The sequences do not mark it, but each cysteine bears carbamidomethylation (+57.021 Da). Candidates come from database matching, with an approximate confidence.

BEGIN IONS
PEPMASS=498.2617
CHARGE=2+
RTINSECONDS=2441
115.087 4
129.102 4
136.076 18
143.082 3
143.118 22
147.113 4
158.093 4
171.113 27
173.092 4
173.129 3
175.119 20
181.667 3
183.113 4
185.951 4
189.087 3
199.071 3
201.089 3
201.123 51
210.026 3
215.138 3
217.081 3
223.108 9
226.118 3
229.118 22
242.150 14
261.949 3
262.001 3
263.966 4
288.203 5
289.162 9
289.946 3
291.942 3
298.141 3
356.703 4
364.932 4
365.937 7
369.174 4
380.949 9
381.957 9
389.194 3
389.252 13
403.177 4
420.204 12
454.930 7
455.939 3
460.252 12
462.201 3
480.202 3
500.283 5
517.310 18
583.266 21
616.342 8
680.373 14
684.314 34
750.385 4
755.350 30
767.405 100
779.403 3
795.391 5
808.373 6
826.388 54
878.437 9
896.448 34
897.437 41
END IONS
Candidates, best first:
- VESYQTLR, probability 99%
Mods: none
Molecular formula: C43H70N12O15
Theoretical neutral mass: 994.5084 Da
Precursor error: +0.5 ppm
Backbone bonds with an ion: 7 of 7
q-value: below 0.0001
Source protein: Trehalose-6-phosphate synthase (otsA, P9WN11)
Location: 345-352
Species: Mycobacterium tuberculosis
Precursor neutral mass: 994.509 Da
Assigned peaks: 175.119 = y1; 288.203 = y2; 389.252 = y3; 517.310 = y4; 680.373 = y5; 767.405 = y6; 896.448 = y7; 229.118 = b2; 158.093 = y1-NH3; 500.283 = y4-NH3; 750.385 = y6-NH3; 878.437 = y7-H2O; 298.141 = b3-H2O; 201.123 = a2; 189.087 = int ES-CO; 199.071 = int ES-H2O; 215.138 = int TL; 217.081 = int ES; 136.076 = imm. Y
Looks chimeric with: VAAATYMGGR, charge 2, m/z 498.75; its peaks: 171.113 = b2; 242.150 = b3; 289.162 = y3; 420.204 = y4; 583.266 = y5; 684.314 = y6; 755.350 = y7; 826.388 = y8

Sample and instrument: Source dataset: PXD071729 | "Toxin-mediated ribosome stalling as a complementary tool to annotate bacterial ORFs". Taxon: Mycobacterium tuberculosis H37Rv. The study uses induction of the ribosome-stalling toxin VapC4 in Mycobacterium tuberculosis to find newly synthesized proteins and help annotate open reading frames. A vapC4 expression plasmid was induced (or not) with anhydrotetracycline in a parental strain and a vapBC4 deletion strain, and nascent proteins were labelled and enriched. The proteins were cleaved with trypsin. For these measurements the instrument was Orbitrap Eclipse.